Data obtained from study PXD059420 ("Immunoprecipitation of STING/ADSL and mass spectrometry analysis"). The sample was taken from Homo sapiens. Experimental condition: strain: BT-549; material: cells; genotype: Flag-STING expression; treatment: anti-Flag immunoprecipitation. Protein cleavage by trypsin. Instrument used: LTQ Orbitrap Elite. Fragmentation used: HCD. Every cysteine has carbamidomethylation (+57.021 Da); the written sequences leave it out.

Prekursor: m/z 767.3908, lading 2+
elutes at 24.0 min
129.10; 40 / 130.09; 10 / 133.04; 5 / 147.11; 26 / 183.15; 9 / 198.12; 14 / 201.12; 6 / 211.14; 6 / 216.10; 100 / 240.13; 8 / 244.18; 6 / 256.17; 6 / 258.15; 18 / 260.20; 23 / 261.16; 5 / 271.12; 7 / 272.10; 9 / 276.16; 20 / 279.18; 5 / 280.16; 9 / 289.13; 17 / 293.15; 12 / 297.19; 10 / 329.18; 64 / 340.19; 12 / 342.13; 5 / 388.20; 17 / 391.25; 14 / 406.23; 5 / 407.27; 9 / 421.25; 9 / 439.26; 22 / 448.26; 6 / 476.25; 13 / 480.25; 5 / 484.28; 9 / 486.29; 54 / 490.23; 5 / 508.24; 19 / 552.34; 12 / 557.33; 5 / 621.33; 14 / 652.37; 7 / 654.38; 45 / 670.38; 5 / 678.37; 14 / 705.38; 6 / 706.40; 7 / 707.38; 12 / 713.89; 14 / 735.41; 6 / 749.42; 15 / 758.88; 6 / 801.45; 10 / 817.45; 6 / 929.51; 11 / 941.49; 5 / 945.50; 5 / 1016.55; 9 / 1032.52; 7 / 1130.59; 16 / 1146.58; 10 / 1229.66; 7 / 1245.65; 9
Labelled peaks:
mz,ion
129.10,y1-H2O
130.09,y1-NH3
133.04,a1
147.11,y1
216.10,internal-SGA
258.15,y2-H2O
271.12,b2-H2O
272.10,b2-NH3
276.16,y2
289.13,b2
340.19,internal-PIE
388.20,b3
486.29,y4
557.33,y5
652.37,y6-H2O
670.38,y6
678.37,y13-H2O(2+)
758.88,parent-NH3(2+)
817.45,y7
945.50,y9
1146.58,y11
1245.65,y12
Best candidate: CKVNSGAFP(ox)APIEK
Match confidence: uncertain
Precursor neutral mass: 1532.767 Da